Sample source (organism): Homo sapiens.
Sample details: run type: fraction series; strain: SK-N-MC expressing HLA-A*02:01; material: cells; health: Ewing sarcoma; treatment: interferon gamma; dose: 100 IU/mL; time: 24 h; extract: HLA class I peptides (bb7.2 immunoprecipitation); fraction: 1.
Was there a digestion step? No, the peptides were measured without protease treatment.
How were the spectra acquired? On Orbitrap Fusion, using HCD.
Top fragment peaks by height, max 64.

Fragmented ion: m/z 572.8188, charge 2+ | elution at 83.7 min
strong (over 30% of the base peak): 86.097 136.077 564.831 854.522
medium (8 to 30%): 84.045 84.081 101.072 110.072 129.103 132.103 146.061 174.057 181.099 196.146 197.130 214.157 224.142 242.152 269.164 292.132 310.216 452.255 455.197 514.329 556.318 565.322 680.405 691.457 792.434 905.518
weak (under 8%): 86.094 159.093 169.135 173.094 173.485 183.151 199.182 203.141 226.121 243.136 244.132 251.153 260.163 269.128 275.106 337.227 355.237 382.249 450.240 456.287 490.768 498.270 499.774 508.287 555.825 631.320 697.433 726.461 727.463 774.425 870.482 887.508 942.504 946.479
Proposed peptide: LLQEM(ox)PLTAL - strong
Modifications: oxidation on M5
Theoretical neutral mass: 1143.6209 Da
Precursor error: +1.8 ppm
From protein: RNA-binding protein RO60 (RO60, P10155)
Position in protein: 272-281
Organism: Homo sapiens
Peak identities: imm(E-H2O) 84.045 | imm(L/I) 86.097 | imm(Q) 101.072 | y1 132.103 | a2 199.182 | y2 203.141 | b3-H2O 337.227 | b3 355.237 | y5 514.329 | b5 631.320 | b8 942.504
Probable second peptide in the scan: YQYPVIIHL, 2+, precursor 573.32. Ions: y2 269.164 | b2 292.132 | y3 382.249 | b3 455.197 | y6 691.457 | y7 854.522